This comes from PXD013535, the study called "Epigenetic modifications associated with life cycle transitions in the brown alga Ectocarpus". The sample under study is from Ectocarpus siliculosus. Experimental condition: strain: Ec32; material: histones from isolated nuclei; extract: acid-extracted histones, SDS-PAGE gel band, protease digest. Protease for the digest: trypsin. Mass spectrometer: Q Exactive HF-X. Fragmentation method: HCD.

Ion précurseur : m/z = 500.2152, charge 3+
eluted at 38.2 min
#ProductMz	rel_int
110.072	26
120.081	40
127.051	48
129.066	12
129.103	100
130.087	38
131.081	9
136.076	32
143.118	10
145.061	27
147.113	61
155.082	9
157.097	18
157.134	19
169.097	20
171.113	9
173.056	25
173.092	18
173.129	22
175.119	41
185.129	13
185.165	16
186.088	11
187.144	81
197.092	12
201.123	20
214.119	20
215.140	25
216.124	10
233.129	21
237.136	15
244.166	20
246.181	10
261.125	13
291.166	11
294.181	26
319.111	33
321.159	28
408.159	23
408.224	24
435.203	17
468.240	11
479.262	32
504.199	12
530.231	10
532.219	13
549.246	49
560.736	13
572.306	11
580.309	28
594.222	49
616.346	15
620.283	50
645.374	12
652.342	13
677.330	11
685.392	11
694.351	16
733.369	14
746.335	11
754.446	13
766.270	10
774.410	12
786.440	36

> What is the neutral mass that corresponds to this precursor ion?
First m/z − 1.00728, then × 3: 1497.624 Da.

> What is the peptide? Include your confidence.
GDPYM[Oxidation]ADIANNC[Propionamide]K, highly likely

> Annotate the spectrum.
147.113: y1 | 321.159: y2 | 435.203: y3 | 549.246: y4 | 620.283: y5 | 733.369: y6 | 173.056: b2 | 766.270: b7 | 129.103: y1-H2O | 130.087: y1-NH3 | 532.219: y4-NH3 | 145.061: a2 | 408.159: internal PYM[Oxidation] | 594.222: internal PYM[Oxidation]AD | 136.076: immonium Y